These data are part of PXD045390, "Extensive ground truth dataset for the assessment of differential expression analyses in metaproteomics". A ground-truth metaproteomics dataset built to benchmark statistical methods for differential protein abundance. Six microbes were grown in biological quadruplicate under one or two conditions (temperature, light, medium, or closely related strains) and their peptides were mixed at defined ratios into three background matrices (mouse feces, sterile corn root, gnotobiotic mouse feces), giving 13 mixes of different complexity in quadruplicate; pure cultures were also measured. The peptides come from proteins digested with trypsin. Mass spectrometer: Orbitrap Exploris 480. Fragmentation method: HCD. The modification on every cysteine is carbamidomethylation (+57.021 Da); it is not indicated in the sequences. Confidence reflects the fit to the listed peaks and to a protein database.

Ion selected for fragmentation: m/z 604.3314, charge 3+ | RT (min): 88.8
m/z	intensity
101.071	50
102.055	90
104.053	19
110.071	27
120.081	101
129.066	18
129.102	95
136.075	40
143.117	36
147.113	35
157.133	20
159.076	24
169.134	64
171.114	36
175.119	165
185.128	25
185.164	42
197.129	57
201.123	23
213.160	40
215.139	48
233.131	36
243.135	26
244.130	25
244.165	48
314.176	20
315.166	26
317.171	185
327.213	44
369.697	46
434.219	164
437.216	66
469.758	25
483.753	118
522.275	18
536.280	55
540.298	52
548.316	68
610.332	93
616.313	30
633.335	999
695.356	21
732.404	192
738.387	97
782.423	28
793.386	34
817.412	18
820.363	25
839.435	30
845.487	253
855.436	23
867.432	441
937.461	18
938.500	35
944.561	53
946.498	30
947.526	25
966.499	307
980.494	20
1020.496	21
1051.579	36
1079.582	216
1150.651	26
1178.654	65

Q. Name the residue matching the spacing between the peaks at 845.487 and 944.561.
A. Spacing 99.074 -> valine (V), residue mass 99.068.

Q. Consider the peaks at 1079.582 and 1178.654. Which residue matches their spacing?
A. The interval measures 99.072 and matches valine (V), residue mass 99.068.

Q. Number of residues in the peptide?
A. It contains 16 residues.

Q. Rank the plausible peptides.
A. AVRPADQEVLVPVFDR
Assignment confidence: firm

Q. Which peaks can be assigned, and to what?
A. 101.07 is Q immonium, 102.06 is E immonium, 120.08 is F immonium, 143.12 is a2, 169.13 is VP-CO internal, 171.11 is b2, 175.12 is y1, 185.16 is VL-CO internal, 197.13 is VP internal, 213.16 is VL internal, 317.17 is y5++, 327.21 is b3, 369.70 is b7++, 434.22 is b8++, 437.22 is y3, 483.75 is b9++, 536.28 is y4, 540.30 is b10++, 610.33 is b6, 616.31 is y5-NH3, 633.34 is y5, 732.40 is y6, 738.39 is b7, 839.44 is a8, 845.49 is y7, 867.43 is b8, 938.50 is a9, 944.56 is y8, 966.50 is b9, 1079.58 is b10, 1150.65 is a11, 1178.65 is b11

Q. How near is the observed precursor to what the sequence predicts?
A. The theoretical m/z is 604.3319, which gives an error of -0.8 ppm.

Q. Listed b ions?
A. b2, b3, b6, b7, b8, b9, b10 and b11.

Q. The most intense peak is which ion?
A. m/z 633.335: y5, the last 5 residues (PVFDR), charge 1+.